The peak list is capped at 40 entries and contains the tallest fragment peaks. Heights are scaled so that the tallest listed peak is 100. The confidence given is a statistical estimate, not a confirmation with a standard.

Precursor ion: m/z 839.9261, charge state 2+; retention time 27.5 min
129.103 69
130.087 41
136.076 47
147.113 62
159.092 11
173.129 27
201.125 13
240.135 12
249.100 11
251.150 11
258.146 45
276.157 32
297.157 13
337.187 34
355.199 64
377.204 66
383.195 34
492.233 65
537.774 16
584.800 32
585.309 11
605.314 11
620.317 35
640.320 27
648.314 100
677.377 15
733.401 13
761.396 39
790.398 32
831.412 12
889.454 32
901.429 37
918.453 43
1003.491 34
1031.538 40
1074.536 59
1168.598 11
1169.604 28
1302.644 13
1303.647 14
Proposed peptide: (pyro)-QASIQHIQNAIDTEK
ID confidence: confident, 99%
Mods: cyclisation to pyroglutamate on the N-terminus; Chemical formula: C71H115N21O26; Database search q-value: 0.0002; Source protein: ATP synthase peripheral stalk subunit b, mitochondrial (ATP5PB, P24539); Location: 140-154; Neutral mass: 1677.838 Da; Residues whose order the peaks leave open: Q1-I4
What each peak is:
- y1, 147.113
- y2, 276.157
- y3, 377.204
- y4, 492.233
- y5, 605.314
- y7, 790.398
- y8, 918.453
- y9, 1031.538
- y10, 1168.598
- y10^2, 584.800
- b4, 383.195
- b6, 648.314
- b7, 761.396
- b8, 889.454
- b9, 1003.491
- b10, 1074.536
- b10^2, 537.774
- b12, 1302.644
- y1-H2O, 129.103
- y1-NH3, 130.087
- y2-H2O, 258.146
- y8-NH3, 901.429
- y11-NH3^2, 640.320
- b11-H2O, 1169.604
- b11-H2O^2, 585.309
- a4, 355.199
- a6, 620.317
- a7, 733.401
- p-NH3^2, 831.412
- SI-CO internal, 173.129
- SI internal, 201.125
- HI internal, 251.150
- b12 iso1, 1303.647

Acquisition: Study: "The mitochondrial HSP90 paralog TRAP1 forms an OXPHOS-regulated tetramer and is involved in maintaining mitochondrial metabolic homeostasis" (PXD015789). Material from Homo sapiens was analysed. Conditions of this sample: strain: HEK293T; material: mitochondrial lysate pull-down; treatment: bait: TRAP1 E115A/R402A (low ATPase). Proteins were digested with trypsin. Instrument: Q Exactive (fragmentation by HCD).